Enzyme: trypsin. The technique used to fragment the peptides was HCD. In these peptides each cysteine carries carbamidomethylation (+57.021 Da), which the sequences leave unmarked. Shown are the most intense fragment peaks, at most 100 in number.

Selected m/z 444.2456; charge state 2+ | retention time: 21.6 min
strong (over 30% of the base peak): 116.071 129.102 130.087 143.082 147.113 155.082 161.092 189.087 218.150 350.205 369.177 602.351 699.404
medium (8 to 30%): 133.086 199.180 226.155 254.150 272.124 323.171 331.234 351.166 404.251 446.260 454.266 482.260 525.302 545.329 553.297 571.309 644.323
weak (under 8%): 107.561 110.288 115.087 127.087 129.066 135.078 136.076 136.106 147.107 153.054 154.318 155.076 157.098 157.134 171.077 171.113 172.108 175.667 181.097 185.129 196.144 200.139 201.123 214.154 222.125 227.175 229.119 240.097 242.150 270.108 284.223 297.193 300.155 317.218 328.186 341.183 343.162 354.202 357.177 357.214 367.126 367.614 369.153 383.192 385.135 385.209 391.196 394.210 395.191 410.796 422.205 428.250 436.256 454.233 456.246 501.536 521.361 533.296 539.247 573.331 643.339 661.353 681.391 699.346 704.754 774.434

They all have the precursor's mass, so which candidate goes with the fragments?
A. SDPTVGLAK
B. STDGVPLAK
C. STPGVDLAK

Final answer: C, STPGVDLAK. Matched ions (b and y): 3 for A, 6 for B and 10 for C.

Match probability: 0.99
Fragment annotation:
ion	m/z
internal PG-CO	127.087
y1-H2O	129.102
y1-NH3	130.087
y1	147.113
internal PG	155.082
internal GV	157.098
internal LA-CO	157.134
a2	161.092
b2-H2O	171.077
internal LA	185.129
b2	189.087
y2-H2O	200.139
y2-NH3	201.123
y2	218.150
internal DL	229.119
internal PGV	254.150
internal GVD	272.124
internal DLA	300.155
internal VDL	328.186
y3	331.234
b4	343.162
y7²⁺	350.205
internal PGVD	369.177
internal GVDL	385.209
y4-H2O	428.250
y4	446.260
internal PGVDL	482.260
b6-H2O	539.247
y5	545.329
internal PGVDLA	553.297
y6	602.351
y7-H2O	681.391
y7	699.404